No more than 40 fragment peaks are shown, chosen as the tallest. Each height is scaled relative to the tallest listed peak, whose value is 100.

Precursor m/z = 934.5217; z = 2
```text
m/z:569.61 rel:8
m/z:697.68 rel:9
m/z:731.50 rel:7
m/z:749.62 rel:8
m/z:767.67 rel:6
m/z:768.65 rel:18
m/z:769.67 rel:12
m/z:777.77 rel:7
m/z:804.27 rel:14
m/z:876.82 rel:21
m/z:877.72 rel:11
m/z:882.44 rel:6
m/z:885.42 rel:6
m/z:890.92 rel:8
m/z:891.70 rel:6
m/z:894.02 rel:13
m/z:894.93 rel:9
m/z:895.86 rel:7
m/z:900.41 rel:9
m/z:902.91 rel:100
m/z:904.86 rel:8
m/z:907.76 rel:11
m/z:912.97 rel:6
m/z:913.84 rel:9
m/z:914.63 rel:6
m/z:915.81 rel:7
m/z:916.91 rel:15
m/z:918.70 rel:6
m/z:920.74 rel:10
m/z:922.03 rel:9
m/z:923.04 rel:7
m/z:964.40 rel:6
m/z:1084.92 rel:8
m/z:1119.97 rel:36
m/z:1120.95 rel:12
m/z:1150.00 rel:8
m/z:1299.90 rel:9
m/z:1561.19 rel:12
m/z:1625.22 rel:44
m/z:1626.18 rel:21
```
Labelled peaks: 569.61 -> y_5+ | 731.50 -> b_7-H2O+ | 749.62 -> b_7+ | 804.27 -> y_15++ | 876.82 -> y_8-H2O+ | 877.72 -> y_8-H2O+ isotope | 1119.97 -> y_10+ | 1120.95 -> y_10+ isotope | 1299.90 -> b_12+ | 1625.22 -> b_15+ | 1626.18 -> b_15+ isotope
Best hit: NM[Oxidation]FGPSVPKPIDILVPK, 0.90
Modified residues: oxidation on M2
Monoisotopic mass: 1867.0277 Da
Precursor mass error: +0.6 ppm
Share of listed intensity explained: 36%
Bonds covered: 4 of 16
Order not fixed by the main ion series: N1-M2, F3-V7, P8-D12, I13-V15, P16-K17

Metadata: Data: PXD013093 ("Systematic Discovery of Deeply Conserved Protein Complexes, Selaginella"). The sample derives from Selaginella moellendorffii. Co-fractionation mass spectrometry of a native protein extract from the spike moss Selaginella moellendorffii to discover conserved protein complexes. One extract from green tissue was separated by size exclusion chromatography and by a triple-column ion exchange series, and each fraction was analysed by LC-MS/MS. Recorded for this sample: run type: fraction series; material: green tissue; extract: native protein extract, size exclusion chromatography; fraction: SEC fraction 26. The protein sample was treated with trypsin for digestion. Run on Orbitrap Fusion Lumos. Expect fragment mass errors of up to 0.5 m/z.